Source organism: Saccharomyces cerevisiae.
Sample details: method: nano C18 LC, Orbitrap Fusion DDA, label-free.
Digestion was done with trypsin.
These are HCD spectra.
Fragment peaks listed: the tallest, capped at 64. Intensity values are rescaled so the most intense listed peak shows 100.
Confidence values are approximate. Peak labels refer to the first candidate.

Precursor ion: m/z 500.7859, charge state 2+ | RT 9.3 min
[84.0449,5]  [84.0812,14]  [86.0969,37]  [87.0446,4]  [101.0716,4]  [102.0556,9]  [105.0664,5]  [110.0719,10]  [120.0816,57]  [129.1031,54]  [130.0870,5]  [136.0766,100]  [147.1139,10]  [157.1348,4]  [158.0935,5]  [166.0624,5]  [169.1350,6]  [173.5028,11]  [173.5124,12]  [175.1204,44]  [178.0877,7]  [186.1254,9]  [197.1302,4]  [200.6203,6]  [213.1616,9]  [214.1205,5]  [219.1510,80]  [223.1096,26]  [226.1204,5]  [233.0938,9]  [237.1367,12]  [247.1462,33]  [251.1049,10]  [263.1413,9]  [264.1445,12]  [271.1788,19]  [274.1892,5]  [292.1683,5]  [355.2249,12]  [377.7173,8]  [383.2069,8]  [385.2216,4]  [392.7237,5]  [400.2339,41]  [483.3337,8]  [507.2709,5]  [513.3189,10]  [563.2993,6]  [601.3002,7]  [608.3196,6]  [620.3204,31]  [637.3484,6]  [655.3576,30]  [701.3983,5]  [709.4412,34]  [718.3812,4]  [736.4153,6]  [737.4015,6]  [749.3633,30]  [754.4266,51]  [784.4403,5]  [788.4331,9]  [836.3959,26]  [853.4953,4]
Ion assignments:
219.1510 → a2
120.0816 → F immonium
129.1031 → y1-H2O
754.4266 → y7
247.1462 → b2
655.3576 → y6
84.0812 → K-NH3 immonium
110.0719 → H immonium
147.1139 → y1
377.7173 → y7++
736.4153 → y7-H2O
737.4015 → y7-NH3
637.3484 → y6-H2O
130.0870 → y1-NH3
385.2216 → y3
853.4953 → y8
Interpretation: FVVGVNHTK
Confidence: 99%
Runners-up: none
Mods: none | Formula: C46H73N13O12 | Calculated monoisotopic mass: 999.5502 Da | Error: +7.1 ppm | From protein: Glyceraldehyde-3-phosphate dehydrogenase 1 (TDH1, P00360) | Protein positions: 129-137 | Residues the ladder does not order: G4-N6, H7-T8